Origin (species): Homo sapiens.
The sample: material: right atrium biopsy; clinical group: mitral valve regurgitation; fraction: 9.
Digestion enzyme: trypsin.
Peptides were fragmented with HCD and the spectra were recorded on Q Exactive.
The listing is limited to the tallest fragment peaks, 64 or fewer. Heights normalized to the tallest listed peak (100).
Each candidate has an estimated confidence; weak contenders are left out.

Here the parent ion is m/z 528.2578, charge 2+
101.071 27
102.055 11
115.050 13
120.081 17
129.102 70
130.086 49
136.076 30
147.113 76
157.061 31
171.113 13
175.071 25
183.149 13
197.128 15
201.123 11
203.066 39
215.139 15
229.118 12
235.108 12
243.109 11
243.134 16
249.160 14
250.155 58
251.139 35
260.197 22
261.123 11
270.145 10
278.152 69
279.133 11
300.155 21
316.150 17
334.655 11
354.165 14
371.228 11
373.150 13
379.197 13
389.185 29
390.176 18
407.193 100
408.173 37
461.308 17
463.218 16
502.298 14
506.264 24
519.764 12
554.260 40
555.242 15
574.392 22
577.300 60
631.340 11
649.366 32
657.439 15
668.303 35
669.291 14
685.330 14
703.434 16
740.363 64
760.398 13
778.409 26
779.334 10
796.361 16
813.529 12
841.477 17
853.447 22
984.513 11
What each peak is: 147.113 -> y1 +K, 278.152 -> y2 +M, 407.193 -> y3 +E, 506.264 -> y4 +V, 577.300 -> y5 +A, 740.363 -> y6 +Y, 853.447 -> y7 +L, 203.066 -> b2 +SD, 316.150 -> b3 +L, 129.102 -> y1-H2O, 130.086 -> y1-NH3, 261.123 -> y2-NH3, 389.185 -> y3-H2O, 175.071 -> a2, 171.113 -> int AV, 201.123 -> int DL-CO, 229.118 -> int DL, 235.108 -> int YA, 300.155 -> int AVE, 463.218 -> int DLYA, 102.055 -> imm. E, 136.076 -> imm. Y
Top candidate: SDLYAVEMK
Reliability: 0.99
Modifications: none
Mass error: +0.5 ppm
Residues the ladder does not order: S1-D2